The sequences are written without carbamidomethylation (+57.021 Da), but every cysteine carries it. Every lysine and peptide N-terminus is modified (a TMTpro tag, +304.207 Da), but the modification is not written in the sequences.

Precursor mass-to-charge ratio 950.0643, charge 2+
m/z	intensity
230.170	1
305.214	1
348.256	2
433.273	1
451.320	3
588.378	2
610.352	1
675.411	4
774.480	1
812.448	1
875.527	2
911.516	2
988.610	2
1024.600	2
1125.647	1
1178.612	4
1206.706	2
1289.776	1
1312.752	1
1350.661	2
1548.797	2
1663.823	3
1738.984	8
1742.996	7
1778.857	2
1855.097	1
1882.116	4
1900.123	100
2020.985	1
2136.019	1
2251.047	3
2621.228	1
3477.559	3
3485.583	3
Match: SAFTTVLTVSHK (strong, 90%)
Modifications: only the fixed ones; Cleavages seen: 8 of 11; Stretches of unproven order: S1-F3
Peak identities:
305.214 → whole tag
451.320 → y1
588.378 → y2
610.352 → b3
675.411 → y3
774.480 → y4
812.448 → b5
875.527 → y5
911.516 → b6
988.610 → y6
1024.600 → b7
1125.647 → b8
1206.706 → b9-H2O
1289.776 → y9

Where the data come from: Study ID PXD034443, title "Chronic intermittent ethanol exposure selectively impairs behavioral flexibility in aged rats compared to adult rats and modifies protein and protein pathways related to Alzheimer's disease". The sample comes from Rattus norvegicus. Experimental condition: material: hippocampus; time: aged (70 weeks old at start); tmt mix: ethanol gavage and water gavage rats; fraction: 19. Proteins were subjected to digestion with trypsin. Measured on Q Exactive HF.